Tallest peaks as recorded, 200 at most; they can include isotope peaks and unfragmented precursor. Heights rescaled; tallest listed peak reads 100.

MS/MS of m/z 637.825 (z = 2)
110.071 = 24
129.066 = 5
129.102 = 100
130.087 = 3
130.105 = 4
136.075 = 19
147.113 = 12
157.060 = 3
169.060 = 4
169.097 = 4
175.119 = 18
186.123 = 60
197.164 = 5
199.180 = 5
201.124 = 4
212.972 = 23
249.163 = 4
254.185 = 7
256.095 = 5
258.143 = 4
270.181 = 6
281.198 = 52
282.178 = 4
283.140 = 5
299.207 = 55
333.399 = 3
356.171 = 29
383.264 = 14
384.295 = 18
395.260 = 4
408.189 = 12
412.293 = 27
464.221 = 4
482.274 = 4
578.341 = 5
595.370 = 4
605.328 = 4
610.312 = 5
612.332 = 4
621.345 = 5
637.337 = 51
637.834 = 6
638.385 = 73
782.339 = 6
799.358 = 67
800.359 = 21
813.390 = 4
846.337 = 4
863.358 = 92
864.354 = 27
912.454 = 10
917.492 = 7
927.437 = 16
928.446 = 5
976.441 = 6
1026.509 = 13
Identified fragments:
147.113,y1
408.189,y3
863.358,y7
976.441,y8
186.123,b2
299.207,b3
412.293,b4
129.102,y1-H2O
130.087,y1-NH3
799.358,y7-CH4SO
846.337,y7-NH3
169.097,b2-NH3
281.198,b3-H2O
282.178,b3-NH3
384.295,a4
130.105,y1-H2O M+1
800.359,y7-CH4SO M+1
864.354,y7 M+1
Sequences that fit:
1. GKLIPENDM[+15.9949]NK	secure, 99%
Modified residues: oxidation on M9 | Elemental formula: C53H91N15O19S | Matched intensity: 58% | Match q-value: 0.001 | Protein match: Integrin alpha third immunoglobulin-like domain-containing protein (DPMN_191444, A0A9D3Y2B4)

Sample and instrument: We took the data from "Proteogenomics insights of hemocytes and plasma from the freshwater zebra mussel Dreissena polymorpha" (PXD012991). Species sampled: Dreissena polymorpha. Protein digestion was performed with trypsin. The mass spectrometer used for acquisition was Q Exactive.